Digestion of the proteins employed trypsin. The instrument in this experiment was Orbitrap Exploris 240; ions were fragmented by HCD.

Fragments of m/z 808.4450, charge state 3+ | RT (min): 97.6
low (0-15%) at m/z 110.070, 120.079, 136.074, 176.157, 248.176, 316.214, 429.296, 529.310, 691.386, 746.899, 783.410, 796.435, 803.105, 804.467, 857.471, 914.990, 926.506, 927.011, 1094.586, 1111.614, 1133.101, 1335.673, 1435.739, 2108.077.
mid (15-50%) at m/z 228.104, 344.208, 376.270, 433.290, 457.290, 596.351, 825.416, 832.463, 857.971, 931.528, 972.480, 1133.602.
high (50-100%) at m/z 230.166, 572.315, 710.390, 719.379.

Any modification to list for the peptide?
Yes, the peptide is modified: a TMT 6/10/11-plex tag on the N-terminus, a TMT 6/10/11-plex tag on K8 and a TMT 6/10/11-plex tag on K14.

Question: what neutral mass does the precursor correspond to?
2422.313 Da, found by subtracting 1.00728 from the m/z and multiplying the difference by 3.

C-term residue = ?
Lysine (K).

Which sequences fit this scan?
(tmt)-NLDFIVYK(tmt)FDNYGK(tmt)
Probability correct: 99%

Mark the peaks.
376.270 -> y1 | 433.290 -> y2 | 596.351 -> y3 | 710.390 -> y4 | 825.416 -> y5 | 972.480 -> y6 | 746.899 -> y8++ | 796.435 -> y9++ | 926.506 -> y11++ | 344.208 -> b1 | 457.290 -> b2 | 572.315 -> b3 | 719.379 -> b4 | 832.463 -> b5 | 931.528 -> b6 | 1094.586 -> b7 | 857.471 -> b10++ | 316.214 -> a1 | 429.296 -> a2 | 691.386 -> a4 | 804.467 -> a5 | 783.410 -> int YK(tmt)FD | 120.079 -> imm(F) | 136.074 -> imm(Y) | 230.166 -> tag ion | 927.011 -> y11++ 13C

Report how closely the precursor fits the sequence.
m/z calculated: 808.4574. Resulting error: -15.4 ppm.

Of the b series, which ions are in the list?
b1, b2, b3, b4, b5, b6, b7 and b10.